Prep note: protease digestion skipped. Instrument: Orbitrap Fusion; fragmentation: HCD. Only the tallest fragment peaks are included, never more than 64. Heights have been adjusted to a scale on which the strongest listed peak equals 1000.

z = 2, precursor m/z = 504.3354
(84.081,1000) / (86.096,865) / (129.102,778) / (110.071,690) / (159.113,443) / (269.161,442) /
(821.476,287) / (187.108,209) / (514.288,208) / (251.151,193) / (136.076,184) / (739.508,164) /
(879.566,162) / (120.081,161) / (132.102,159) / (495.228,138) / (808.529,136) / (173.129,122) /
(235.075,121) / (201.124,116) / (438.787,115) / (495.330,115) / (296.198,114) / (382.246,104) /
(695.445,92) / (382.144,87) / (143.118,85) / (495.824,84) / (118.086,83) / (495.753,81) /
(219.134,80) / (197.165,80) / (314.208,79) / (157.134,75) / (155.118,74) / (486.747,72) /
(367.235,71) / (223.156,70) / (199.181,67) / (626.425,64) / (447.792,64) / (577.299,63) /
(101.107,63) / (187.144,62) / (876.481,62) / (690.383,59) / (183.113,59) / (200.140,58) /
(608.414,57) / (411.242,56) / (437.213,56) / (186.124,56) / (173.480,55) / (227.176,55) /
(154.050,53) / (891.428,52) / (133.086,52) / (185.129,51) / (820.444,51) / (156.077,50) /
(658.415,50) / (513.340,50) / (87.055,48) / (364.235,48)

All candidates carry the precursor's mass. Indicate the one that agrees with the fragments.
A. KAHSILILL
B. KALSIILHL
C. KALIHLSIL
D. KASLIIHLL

Option B. Series b and y, matched ions: 7 for A, 13 for B, 7 for C and 10 for D.

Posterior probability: 0.99
Interpreted peaks: 84.081 (Imm-K-NH3) | 86.096 (Imm-L/I) | 101.107 (a1) | 110.071 (Imm-H) | 132.102 (y1) | 183.113 (b2-NH3) | 200.140 (b2) | 251.151 (y2-H2O) | 269.161 (y2) | 296.198 (b3-NH3) | 314.208 (internal LSI) | 364.235 (y3-H2O) | 382.246 (y3) | 438.787 (b8++) | 495.330 (y4) | 495.824 (precursor-NH3++) | 513.340 (b5) | 608.414 (y5) | 626.425 (b6) | 695.445 (y6) | 739.508 (b7) | 808.529 (y7) | 879.566 (y8)
Looks chimeric with: SM[Oxidation]FLPPTTV, 2+, precursor 504.76. Ions: 118.086 (y1) | 219.134 (y2) | 235.075 (b2) | 382.144 (b3) | 495.228 (b4) | 514.288 (y5) | 891.428 (b8)